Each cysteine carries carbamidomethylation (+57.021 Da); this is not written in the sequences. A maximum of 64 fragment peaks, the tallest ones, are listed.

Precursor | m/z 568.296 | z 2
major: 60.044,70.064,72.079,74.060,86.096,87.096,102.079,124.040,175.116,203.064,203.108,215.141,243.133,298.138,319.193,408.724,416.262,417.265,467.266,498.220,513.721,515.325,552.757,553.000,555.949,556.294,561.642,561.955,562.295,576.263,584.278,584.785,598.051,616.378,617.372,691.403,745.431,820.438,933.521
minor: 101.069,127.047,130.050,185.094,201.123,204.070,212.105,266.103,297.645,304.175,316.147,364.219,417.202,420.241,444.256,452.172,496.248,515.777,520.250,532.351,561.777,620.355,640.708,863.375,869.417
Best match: DSLEASITTAK
Match confidence: high
Modifications: none
Molecular formula: C47H82N12O20
Share of listed intensity explained: 37%
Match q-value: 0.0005
Precursor neutral mass: 1134.577 Da
Stretches of unproven order: D1-S2, S6-I7, T9-K11
Interpreted peaks: 60.04 imm(S), 74.06 imm(T), 86.10 imm(L/I), 201.12 y(2)-NH3, 203.06 b(2), 298.14 b(3)-H2O, 316.15 b(3), 319.19 y(3), 420.24 y(4), 467.27 y(9)(2+), 498.22 b(5)-H2O, 515.33 y(5)-H2O, 620.36 y(6), 691.40 y(7), 820.44 y(8), 933.52 y(9)

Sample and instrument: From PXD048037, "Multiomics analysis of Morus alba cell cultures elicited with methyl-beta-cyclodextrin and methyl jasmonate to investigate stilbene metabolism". Derived from Morus alba. Recorded for this sample: material: suspension culture cells; extract: total protein, phenol extraction, tryptic digest; treatment: control (unelicited); time: 72 h. Proteins were proteolysed with trypsin. These are CID spectra acquired on 6550 iFunnel Q-TOF LC/MS.